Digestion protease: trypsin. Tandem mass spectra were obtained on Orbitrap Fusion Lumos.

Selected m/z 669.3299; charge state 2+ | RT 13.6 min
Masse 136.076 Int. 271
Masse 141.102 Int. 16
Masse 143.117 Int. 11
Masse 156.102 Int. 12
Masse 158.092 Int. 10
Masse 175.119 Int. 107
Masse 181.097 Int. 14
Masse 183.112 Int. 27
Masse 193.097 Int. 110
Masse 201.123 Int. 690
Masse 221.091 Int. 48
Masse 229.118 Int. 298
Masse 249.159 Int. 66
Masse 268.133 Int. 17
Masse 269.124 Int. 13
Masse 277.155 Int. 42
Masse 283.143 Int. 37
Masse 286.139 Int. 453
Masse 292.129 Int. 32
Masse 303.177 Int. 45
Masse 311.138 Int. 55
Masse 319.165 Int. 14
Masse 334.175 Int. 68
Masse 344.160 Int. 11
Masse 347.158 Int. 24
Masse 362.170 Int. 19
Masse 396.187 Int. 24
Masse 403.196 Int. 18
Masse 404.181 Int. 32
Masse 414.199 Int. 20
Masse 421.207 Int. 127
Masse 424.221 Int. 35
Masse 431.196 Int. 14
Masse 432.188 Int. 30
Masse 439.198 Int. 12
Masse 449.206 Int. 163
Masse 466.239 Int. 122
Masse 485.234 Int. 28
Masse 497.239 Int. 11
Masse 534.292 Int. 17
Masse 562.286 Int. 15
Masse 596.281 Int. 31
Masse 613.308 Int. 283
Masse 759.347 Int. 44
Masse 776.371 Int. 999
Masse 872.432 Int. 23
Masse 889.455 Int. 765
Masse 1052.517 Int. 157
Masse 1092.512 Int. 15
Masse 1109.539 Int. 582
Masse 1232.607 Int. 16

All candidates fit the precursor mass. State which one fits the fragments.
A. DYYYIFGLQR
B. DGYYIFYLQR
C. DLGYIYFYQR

The answer is C, DLGYIYFYQR. The counts of b and y ions that match are 2 for A, 3 for B and 12 for C.

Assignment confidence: firm
Explained peaks: imm. Y 136.076 | y1-NH3 158.092 | y1 175.119 | int(GY-CO) 193.097 | a2 201.123 | int(GY) 221.091 | b2 229.118 | int(YI-CO) 249.159 | int(YI) 277.155 | int(YF-CO) 283.143 | b3 286.139 | int(YQ) 292.129 | y2 303.177 | int(YF) 311.138 | int(LGY) 334.175 | a4 421.207 | int(IYF) 424.221 | b4-H2O 431.196 | int(FYQ) 439.198 | b4 449.206 | y3 466.239 | int(GYIY) 497.239 | a5 534.292 | b5 562.286 | y4-NH3 596.281 | y4 613.308 | y5-NH3 759.347 | y5 776.371 | y6 889.455 | y7 1052.517 | y8-NH3 1092.512 | y8 1109.539